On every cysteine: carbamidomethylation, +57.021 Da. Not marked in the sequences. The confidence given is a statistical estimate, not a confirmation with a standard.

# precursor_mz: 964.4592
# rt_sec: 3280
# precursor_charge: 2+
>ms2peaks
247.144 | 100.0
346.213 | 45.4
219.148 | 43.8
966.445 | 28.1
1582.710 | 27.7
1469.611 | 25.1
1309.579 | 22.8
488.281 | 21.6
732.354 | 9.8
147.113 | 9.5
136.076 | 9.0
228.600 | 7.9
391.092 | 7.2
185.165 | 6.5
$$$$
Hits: {"FVVLCDDLSFEDGAAAAK": "90%"}
Elemental formula: C85H130N20O29S
Calculated monoisotopic mass: 1926.9033 Da
Intensity explained: 94%
Bond coverage: 8 of 17
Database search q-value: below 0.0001
Protein: ATP-dependent protease subunit (CCNA_02072, A0A0H3C846)
Protein positions: 138-155
Neutral mass: 1926.904 Da
Order taken from the database: F1-V2, D6-L8, S9-F10, E11-D12, G13-A17
Labelled peaks: 147.11 (y1), 219.15 (a2), 247.14 (b2), 346.21 (b3), 391.09 (int(CDD)), 488.28 (y6), 732.35 (y8), 966.45 (y10), 1309.58 (y13), 1469.61 (y14), 1582.71 (y15)

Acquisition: The analysed material came from Caulobacter vibrioides. Experimental condition: strain: NA1000 derivative; material: cells; extract: anti-FLAG co-immunoprecipitation after formaldehyde crosslinking. Digest: trypsin. Spectra were acquired by HCD fragmentation; the instrument was Q Exactive Plus.